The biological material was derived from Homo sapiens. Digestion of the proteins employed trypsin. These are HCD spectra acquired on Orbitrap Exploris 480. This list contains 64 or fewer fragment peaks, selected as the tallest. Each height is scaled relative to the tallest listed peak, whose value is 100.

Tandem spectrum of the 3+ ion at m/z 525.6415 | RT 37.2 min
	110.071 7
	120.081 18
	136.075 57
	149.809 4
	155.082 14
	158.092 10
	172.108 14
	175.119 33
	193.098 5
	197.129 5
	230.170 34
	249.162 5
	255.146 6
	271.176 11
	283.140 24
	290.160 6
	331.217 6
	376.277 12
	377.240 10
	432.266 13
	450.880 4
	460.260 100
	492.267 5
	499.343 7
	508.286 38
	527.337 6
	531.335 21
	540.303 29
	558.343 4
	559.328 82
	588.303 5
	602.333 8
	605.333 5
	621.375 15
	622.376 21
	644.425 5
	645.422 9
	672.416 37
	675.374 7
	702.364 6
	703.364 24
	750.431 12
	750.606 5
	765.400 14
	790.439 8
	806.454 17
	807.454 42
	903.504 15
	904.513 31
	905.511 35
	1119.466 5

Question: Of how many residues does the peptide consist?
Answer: 12 residues in total.

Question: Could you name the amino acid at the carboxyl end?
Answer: The residue is arginine (R).

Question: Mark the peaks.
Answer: {"b2": 460.260, "b3": 559.328, "Y immonium": 136.075, "y4": 508.286, "b4": 672.416, "tag ion": 230.170, "y1": 175.119, "internal-PGQ": 283.140, "a3": 531.335, "y7": 806.454, "y8": 903.504, "y5": 621.375, "internal-PG": 155.082, "a2": 432.266, "y2-NH3": 271.176, "y1-NH3": 158.092, "b1": 331.217}

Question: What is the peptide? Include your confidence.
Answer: [+229.1629]-TEVLPGQLGYLR (high)